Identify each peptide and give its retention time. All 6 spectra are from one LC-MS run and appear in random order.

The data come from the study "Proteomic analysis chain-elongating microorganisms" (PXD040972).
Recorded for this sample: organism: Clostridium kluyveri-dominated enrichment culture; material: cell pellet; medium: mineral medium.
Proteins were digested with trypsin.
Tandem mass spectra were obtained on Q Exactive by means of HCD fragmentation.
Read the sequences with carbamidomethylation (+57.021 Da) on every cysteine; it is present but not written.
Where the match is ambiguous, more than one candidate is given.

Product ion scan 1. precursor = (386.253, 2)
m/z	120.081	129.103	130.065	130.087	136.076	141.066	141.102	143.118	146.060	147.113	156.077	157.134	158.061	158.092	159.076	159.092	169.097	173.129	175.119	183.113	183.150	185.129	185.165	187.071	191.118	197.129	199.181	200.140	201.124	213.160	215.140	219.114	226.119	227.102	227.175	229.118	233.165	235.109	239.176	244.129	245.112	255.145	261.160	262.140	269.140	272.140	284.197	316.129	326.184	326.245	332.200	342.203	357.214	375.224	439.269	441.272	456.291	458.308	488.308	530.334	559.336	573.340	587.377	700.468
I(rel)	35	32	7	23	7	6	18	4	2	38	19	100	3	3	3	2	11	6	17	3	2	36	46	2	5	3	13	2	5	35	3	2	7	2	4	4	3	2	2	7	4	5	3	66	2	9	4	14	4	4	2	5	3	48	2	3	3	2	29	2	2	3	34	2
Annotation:
* 147.113 = y1 +K
* 262.140 = y2 +D
* 375.224 = y3 +I
* 488.308 = y4 +L
* 587.377 = y5 +V
* 700.468 = y6 +L
* 185.129 = b2 +AL
* 284.197 = b3 +V
* 129.103 = y1-H2O
* 130.087 = y1-NH3
* 244.129 = y2-H2O
* 245.112 = y2-NH3
* 357.214 = y3-H2O
* 157.134 = a2
* 185.165 = internal-LV-CO
* 199.181 = internal-LI-CO
* 201.124 = internal-ID-CO
* 213.160 = internal-LV
* 227.175 = internal-LI
* 229.118 = internal-ID
* 326.245 = internal-LVL
* 342.203 = internal-LID
* 441.272 = internal-VLID
Ranked matches: {"ALVLIDK": "98%"}
RT: 37.8 min

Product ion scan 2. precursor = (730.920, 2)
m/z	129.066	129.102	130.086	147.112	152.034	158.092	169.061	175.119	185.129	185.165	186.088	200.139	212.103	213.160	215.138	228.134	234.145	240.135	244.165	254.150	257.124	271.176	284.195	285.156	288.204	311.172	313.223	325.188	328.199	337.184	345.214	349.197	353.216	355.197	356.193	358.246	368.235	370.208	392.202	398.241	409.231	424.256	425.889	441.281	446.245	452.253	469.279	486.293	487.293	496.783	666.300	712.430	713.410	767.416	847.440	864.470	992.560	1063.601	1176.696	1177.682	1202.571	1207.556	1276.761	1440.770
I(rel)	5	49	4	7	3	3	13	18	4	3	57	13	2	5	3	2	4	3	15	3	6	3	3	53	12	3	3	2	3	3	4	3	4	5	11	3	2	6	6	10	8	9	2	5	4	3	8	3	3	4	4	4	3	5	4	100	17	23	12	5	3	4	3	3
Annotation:
* 175.119 = y1 +R
* 409.231 = y3 +PH
* 767.416 = y7
* 864.470 = y8 +P
* 992.560 = y9 +K
* 496.783 = y9²⁺
* 1063.601 = y10 +A
* 1176.696 = y11 +L
* 186.088 = b2 +GQ
* 285.156 = b3 +V
* 398.241 = b4 +L
* 469.279 = b5 +A
* 392.202 = y3-NH3
* 847.440 = y8-NH3
* 169.061 = b2-NH3
* 452.253 = b5-NH3
* 158.092 = a2
* 441.281 = a5
* 185.129 = internal-LA
* 185.165 = internal-VL-CO
* 200.139 = internal-AK
* 213.160 = internal-VL
* 215.138 = internal-IT
* 228.134 = internal-QV
* 284.195 = internal-VLA
* 313.223 = internal-LAK
* 355.197 = internal-PGSI
* 370.208 = internal-KPGS
Ranked matches: {"GQVLAKPGSITPHR": "99%"}
RT: 23.8 min

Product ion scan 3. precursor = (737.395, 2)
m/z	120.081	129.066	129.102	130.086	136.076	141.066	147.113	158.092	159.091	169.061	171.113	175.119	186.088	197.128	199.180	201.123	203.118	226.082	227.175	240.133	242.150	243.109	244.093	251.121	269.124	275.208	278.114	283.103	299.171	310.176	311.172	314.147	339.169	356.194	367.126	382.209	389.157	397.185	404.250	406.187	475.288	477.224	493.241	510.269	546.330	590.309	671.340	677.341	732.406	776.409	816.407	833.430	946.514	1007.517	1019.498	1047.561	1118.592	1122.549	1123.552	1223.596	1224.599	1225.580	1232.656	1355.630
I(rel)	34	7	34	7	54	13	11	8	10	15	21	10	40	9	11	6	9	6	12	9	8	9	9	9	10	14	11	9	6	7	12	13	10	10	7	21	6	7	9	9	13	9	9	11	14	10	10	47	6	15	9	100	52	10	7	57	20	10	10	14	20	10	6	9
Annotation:
* 175.119 = y1 +R
* 406.187 = y3 +CA
* 477.224 = y4 +A
* 590.309 = y5 +L
* 677.341 = y6 +S
* 776.409 = y7 +V
* 833.430 = y8 +G
* 946.514 = y9 +L
* 1047.561 = y10 +T
* 1118.592 = y11 +A
* 171.113 = b2 +LG
* 242.150 = b3 +A
* 356.194 = b4 +N
* 158.092 = y1-NH3
* 389.157 = y3-NH3
* 816.407 = y8-NH3
* 339.169 = b4-NH3
* 510.269 = b6-H2O
* 129.066 = internal-GA
* 186.088 = internal-AN
* 201.123 = internal-SL
* 243.109 = internal-GAN
* 314.147 = internal-GANA
Ranked matches: {"LGANATLGVSLACAR": "99%"}
RT: 72.3 min

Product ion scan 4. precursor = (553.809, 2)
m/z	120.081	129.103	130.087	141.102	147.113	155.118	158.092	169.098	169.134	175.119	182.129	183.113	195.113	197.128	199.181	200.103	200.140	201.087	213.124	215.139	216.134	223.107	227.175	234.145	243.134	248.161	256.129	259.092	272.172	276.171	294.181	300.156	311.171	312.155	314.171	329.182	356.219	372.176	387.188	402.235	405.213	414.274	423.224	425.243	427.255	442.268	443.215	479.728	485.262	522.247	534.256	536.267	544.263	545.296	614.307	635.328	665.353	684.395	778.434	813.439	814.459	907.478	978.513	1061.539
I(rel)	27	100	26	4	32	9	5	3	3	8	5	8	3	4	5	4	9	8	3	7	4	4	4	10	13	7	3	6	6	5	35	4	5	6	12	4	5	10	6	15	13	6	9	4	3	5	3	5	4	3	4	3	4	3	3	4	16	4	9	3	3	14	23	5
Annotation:
* 147.113 = y1 +K
* 294.181 = y2 +F
* 423.224 = y3 +E
* 665.353 = y5 +IE
* 778.434 = y6 +I
* 907.478 = y7 +E
* 978.513 = y8 +A
* 200.140 = b2 +KA
* 329.182 = b3 +E
* 442.268 = b4 +I
* 684.395 = b6 +IE
* 813.439 = b7 +E
* 129.103 = y1-H2O
* 130.087 = y1-NH3
* 276.171 = y2-H2O
* 405.213 = y3-H2O
* 534.256 = y4-H2O
* 182.129 = b2-H2O
* 183.113 = b2-NH3
* 311.171 = b3-H2O
* 312.155 = b3-NH3
* 425.243 = b4-NH3
* 213.124 = b4-NH3²⁺
* 414.274 = a4
* 545.296 = prec-NH3²⁺
* 199.181 = internal-II-CO
* 201.087 = internal-AE
* 215.139 = internal-EI-CO
* 227.175 = internal-II
* 243.134 = internal-EI
* 259.092 = internal-EE
* 314.171 = internal-AEI
* 356.219 = internal-EII
* 372.176 = internal-IEE
* 427.255 = internal-AEII
* 485.262 = internal-EIIE
* 120.081 = Imm-F
Ranked matches: {"KAEIIEEFK": "99%"}
RT: 39.2 min

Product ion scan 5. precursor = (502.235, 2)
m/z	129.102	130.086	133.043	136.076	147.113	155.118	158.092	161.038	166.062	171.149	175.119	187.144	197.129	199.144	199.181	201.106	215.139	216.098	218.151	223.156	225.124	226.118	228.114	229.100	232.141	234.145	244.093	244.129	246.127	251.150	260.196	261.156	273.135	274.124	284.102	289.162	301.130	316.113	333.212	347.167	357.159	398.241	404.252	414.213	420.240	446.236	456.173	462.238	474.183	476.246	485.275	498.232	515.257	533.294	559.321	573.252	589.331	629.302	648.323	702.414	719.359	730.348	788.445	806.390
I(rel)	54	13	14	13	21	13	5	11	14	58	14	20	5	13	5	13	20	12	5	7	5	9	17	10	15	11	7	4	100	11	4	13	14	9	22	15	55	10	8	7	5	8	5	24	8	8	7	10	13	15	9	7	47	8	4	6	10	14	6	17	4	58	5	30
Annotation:
* 175.119 = y1 +R
* 232.141 = y2 +G
* 289.162 = y3 +G
* 515.257 = y5 +PE
* 629.302 = y6 +N
* 730.348 = y7 +T
* 274.124 = b2 +CI
* 158.092 = y1-NH3
* 498.232 = y5-NH3
* 357.159 = b3-H2O
* 133.043 = a1
* 246.127 = a2
* 244.093 = internal-EGG
Ranked matches: {"CITNPEGGR": "99%"}
RT: 14.2 min

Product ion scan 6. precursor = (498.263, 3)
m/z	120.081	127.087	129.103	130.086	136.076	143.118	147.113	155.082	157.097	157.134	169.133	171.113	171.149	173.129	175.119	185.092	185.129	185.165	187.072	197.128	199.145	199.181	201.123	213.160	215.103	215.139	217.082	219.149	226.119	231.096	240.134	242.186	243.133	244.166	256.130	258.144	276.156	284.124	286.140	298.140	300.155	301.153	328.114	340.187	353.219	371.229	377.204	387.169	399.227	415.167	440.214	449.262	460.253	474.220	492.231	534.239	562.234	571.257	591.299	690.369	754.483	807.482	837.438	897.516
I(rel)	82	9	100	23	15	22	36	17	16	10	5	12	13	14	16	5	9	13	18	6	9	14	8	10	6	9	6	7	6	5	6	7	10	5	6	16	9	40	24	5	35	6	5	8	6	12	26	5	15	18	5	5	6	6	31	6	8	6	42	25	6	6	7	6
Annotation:
* 147.113 = y1 +K
* 276.156 = y2 +E
* 377.204 = y3 +T
* 492.231 = y4 +D
* 591.299 = y5 +V
* 690.369 = y6 +V
* 837.438 = y7 +F
* 242.186 = b2 +LK
* 129.103 = y1-H2O
* 130.086 = y1-NH3
* 258.144 = y2-H2O
* 474.220 = y4-H2O
* 284.124 = internal-PGE
* 415.167 = internal-PGEM
* 562.234 = internal-PGEMF
* 120.081 = Imm-F
Ranked matches: {"LKPGEMFVVDTEK": "99%"}
RT: 61.2 min